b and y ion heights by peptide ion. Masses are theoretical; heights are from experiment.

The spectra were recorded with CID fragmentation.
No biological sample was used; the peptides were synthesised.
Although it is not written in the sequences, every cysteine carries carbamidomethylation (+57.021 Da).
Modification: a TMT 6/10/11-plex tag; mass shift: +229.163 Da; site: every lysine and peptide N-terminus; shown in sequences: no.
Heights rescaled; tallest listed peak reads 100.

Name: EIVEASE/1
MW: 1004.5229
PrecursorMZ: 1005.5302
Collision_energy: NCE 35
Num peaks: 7
359.21 25 b1
435.17 1 y4
472.30 38 b2
571.37 51 b3
700.41 95 b4
771.45 100 b5
858.48 54 b6

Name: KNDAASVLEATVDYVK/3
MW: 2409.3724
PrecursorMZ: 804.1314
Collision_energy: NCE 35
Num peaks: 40
376.28 44 y1
377.22 6 y4^2
408.75 28 b3^2
444.27 2 b4^2
475.34 38 y2
477.28 1 y6^2
479.79 8 b5^2
523.31 14 b6^2
572.84 33 b7^2
577.32 2 y8^2
587.43 1 b1
629.38 59 b8^2
633.86 1 y9^2
638.41 46 y3
693.90 100 b9^2
701.47 1 b2
726.91 1 y11^2
729.42 73 b10^2
753.43 97 y4
762.43 3 y12^2
779.95 74 b11^2
816.50 6 b3
829.48 16 b12^2
852.50 34 y5
886.99 63 b13^2
887.54 54 b4
953.55 34 y6
958.57 4 b5
968.53 38 b14^2
1018.06 100 b15^2
1024.59 23 y7
1045.60 2 b6
1144.67 5 b7
1153.63 15 y8
1257.76 4 b8
1266.71 8 y9
1386.80 2 b9
1452.81 1 y11
1457.84 1 b10
1594.89 5 y13

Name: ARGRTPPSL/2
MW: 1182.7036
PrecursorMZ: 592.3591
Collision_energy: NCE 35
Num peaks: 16
219.13 6 y2
301.21 4 b1
316.19 19 y3
335.72 11 b4^2
364.21 9 y7^2
386.24 9 b5^2
413.24 100 y4
442.26 2 y8^2
457.31 13 b2
483.30 8 b7^2
514.29 55 y5
526.81 94 b8^2
670.39 15 y6
727.41 45 y7
771.48 9 b5
965.58 4 b7

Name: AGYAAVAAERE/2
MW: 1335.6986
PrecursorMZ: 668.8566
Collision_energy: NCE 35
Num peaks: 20
288.14 3 y5^2
301.21 19 b1
304.16 29 y2
358.23 15 b2
433.20 4 y3
504.24 10 y4
521.29 37 b3
575.28 21 y5
592.33 75 b4
595.33 100 b10^2
663.37 9 b5
674.35 5 y6
745.38 27 y7
762.43 81 b6
816.42 44 y8
833.47 64 b7
904.51 39 b8
979.48 17 y9
1033.55 58 b9
1036.51 54 y10

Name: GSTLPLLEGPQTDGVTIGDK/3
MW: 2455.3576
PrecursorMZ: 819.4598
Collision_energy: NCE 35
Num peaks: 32
331.21 2 y4^2
376.28 22 y1
431.27 3 y6^2
459.78 3 y7^2
475.27 5 b3
491.30 20 y2
548.32 100 y3
567.81 5 y9^2
588.36 31 b4
631.84 5 y10^2
661.41 20 y4
680.37 14 y11^2
685.41 8 b5
708.88 12 y12^2
762.46 72 y5
773.40 3 y13^2
798.49 44 b6
861.52 17 y6
886.49 5 y15^2
911.58 38 b7
918.55 12 y7
935.01 5 y16^2
991.55 5 y17^2
1033.57 9 y8
1040.62 42 b8
1042.08 22 y18^2
1085.59 2 y19^2
1097.64 12 b9
1134.62 5 y9
1262.68 2 y10
1322.75 3 b11
1416.75 2 y12

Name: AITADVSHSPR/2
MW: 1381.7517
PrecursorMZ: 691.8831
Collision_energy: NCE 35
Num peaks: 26
272.17 4 y2
301.21 20 b1
341.69 1 y6^2
359.20 4 y3
414.29 16 b2
434.72 1 y8^2
485.24 1 y9^2
496.26 4 y4
512.78 5 b8^2
515.34 16 b3
541.78 3 y10^2
556.30 13 b9^2
583.29 11 y5
586.38 9 b4
604.83 9 b10^2
682.36 100 y6
701.40 71 b5
797.39 8 y7
800.47 10 b6
868.43 9 y8
887.50 12 b7
969.47 27 y9
1024.56 6 b8
1082.56 17 y10
1111.59 7 b9
1208.65 6 b10

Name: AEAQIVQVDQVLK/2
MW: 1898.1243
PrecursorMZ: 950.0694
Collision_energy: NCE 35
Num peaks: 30
301.21 9 b1
376.28 19 y1
430.25 24 b2
489.36 29 y2
501.29 13 b3
529.82 3 y7^2
579.36 4 y8^2
588.43 40 y3
629.35 68 b4
635.90 13 y9^2
699.93 31 y10^2
716.49 100 y4
735.45 14 y11^2
742.43 72 b5
799.97 12 y12^2
831.51 60 y5
841.50 68 b6
930.58 32 y6
969.56 32 b7
1058.64 29 y7
1068.63 31 b8
1157.71 47 y8
1183.65 46 b9
1270.79 19 y9
1311.71 12 b10
1398.85 10 y10
1410.78 17 b11
1469.89 10 y11
1523.86 18 b12
1598.93 5 y12

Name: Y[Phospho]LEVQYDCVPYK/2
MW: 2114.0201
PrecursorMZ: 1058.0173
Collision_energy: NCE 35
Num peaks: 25
376.28 21 y1
473.20 11 b1
505.76 1 y6^2
539.34 5 y2
586.28 6 b2
587.29 2 y7^2
636.39 100 y3
700.86 2 y9^2
715.33 25 b3
735.46 12 y4
765.38 2 y10^2
814.39 24 b4
895.49 50 y5
942.45 30 b5
1010.52 29 y6
1105.52 12 b6
1173.58 23 y7
1220.54 55 b7
1301.64 17 y8
1380.57 11 b8
1400.71 15 y9
1479.64 45 b9
1529.75 6 y10
1642.83 5 y11
1739.76 6 b11

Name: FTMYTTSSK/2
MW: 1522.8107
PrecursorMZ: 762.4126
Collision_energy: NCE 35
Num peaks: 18
376.28 29 y1
377.24 45 b1
463.31 25 y2
478.29 41 b2
523.77 5 y7^2
550.34 38 y3
574.30 4 y8^2
609.33 60 b3
651.39 49 y4
752.44 82 y5
772.39 38 b4
873.44 37 b5
915.50 88 y6
974.49 21 b6
1046.54 56 y7
1061.52 15 b7
1147.59 100 y8
1148.55 31 b8

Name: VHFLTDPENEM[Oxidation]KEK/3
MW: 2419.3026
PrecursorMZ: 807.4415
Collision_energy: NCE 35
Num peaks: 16
329.24 4 b1
376.28 4 y1
466.30 4 b2
505.32 4 y2
613.37 4 b3
626.85 4 y6^2
726.45 4 b4
739.90 100 y8^2
779.87 11 b11^2
827.50 2 b5
847.94 2 y10^2
904.48 4 y11^2
942.52 64 b6
978.01 6 y12^2
1023.02 4 b13^2
1046.54 11 y13^2

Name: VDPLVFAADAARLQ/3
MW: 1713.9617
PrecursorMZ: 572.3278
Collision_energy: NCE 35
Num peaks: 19
260.16 11 y2
329.24 1 b1
408.22 3 y8^2
416.26 22 y3
444.27 2 b2
481.76 12 y9^2
487.30 37 y4
531.29 2 y10^2
541.32 4 b3
558.34 17 y5
654.40 6 b4
673.36 23 y6
728.41 92 b12^2
744.40 19 y7
753.47 25 b5
784.95 100 b13^2
815.44 3 y8
900.54 6 b6
971.58 2 b7

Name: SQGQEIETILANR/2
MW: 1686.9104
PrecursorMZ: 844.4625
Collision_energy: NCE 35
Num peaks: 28
289.16 5 y2
317.20 10 b1
344.21 3 y6^2
360.20 3 y3
408.73 1 y7^2
445.26 9 b2
473.28 15 y4
502.28 7 b3
529.80 2 y9^2
586.37 12 y5
622.34 2 y11^2
630.34 18 b4
686.36 2 y12^2
687.41 29 y6
759.38 44 b5
816.46 100 y7
872.47 14 b6
929.54 22 y8
1001.51 32 b7
1058.58 15 y9
1102.56 17 b8
1186.64 11 y10
1215.64 22 b9
1243.66 20 y11
1328.73 14 b10
1371.72 9 y12
1399.76 6 b11
1513.81 11 b12

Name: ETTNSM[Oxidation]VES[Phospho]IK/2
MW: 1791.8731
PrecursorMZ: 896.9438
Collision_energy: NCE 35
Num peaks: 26
359.21 20 b1
376.28 100 y1
442.74 3 y5^2
460.26 13 b2
489.36 72 y2
516.26 3 y6^2
559.77 7 y7^2
561.31 14 b3
616.79 6 y8^2
656.36 25 y3
667.32 6 y9^2
675.35 30 b4
717.84 6 y10^2
762.38 25 b5
785.40 5 y4
884.47 10 y5
909.42 19 b6
1008.49 22 b7
1031.50 9 y6
1118.54 21 y7
1137.53 44 b8
1232.58 7 y8
1304.53 3 b9
1333.63 6 y9
1417.61 8 b10
1434.67 13 y10

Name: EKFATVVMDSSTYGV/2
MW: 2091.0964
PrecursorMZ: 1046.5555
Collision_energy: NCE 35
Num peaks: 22
613.28 1 y6
617.38 29 b7^2
682.90 18 b8^2
716.47 4 b2
728.31 1 y7
740.42 100 b9^2
783.93 24 b10^2
827.45 22 b11^2
859.35 4 y8
863.54 9 b3
877.97 18 b12^2
934.58 8 b4
958.42 4 y9
959.51 16 b13^2
988.02 59 b14^2
1035.62 3 b5
1134.69 19 b6
1233.76 24 b7
1364.80 10 b8
1479.83 9 b9
1566.86 4 b10
1653.89 1 b11